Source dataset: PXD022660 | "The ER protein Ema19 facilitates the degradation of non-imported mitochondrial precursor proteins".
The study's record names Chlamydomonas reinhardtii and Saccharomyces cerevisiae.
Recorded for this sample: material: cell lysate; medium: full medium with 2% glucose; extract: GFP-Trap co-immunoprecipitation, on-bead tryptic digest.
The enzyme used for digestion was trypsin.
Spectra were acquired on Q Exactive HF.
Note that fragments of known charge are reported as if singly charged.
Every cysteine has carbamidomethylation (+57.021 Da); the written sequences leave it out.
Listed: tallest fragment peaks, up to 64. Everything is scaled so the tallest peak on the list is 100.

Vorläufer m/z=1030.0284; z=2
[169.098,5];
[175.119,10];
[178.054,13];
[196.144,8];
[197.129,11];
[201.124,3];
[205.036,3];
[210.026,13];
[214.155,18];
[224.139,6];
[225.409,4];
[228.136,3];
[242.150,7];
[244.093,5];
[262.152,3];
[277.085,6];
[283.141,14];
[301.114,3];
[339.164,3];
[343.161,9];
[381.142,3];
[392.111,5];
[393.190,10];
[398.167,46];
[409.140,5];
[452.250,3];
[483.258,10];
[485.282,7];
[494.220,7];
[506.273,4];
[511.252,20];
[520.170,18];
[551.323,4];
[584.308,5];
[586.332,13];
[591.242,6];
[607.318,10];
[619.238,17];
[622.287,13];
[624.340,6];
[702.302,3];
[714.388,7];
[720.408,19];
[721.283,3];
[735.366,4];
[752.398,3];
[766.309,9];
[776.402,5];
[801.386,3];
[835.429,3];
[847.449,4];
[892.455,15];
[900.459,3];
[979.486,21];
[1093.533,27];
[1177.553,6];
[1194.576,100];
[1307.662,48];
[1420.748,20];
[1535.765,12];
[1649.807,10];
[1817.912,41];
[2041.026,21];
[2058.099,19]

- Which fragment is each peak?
  1194.576,y11+
1307.662,y12+
398.167,int. PAND
1817.912,y17+
1093.533,y10+
979.486,y9+
511.252,int. PANDL
1420.748,y13+
720.408,y6+
214.155,a2+
892.455,y8+
283.141,int. PAN
622.287,b6-NH3+
1535.765,y14+
393.190,y3+
1649.807,y15+
175.119,y1+
607.318,y5+
343.161,int. NDL
242.150,b2+
1177.553,y11-NH3+
224.139,b2-H2O+
169.098,int. PA
735.366,b7-NH3+
506.273,y4+
752.398,b7+
262.152,y2+
301.114,int. AND
835.429,y7+
900.459,y17-H2O++

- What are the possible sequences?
  - QLPANDLITNSGDLTIMSR | confident, 99%

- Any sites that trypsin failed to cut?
  It has none.

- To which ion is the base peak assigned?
  The peak at m/z 1194.576 is y11+: the last 11 residues (TNSGDLTIMSR), charge 1+.

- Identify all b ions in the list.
  b2 and b7.

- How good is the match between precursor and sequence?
  The calculated m/z comes out at 1030.0281, for an error of +0.3 ppm.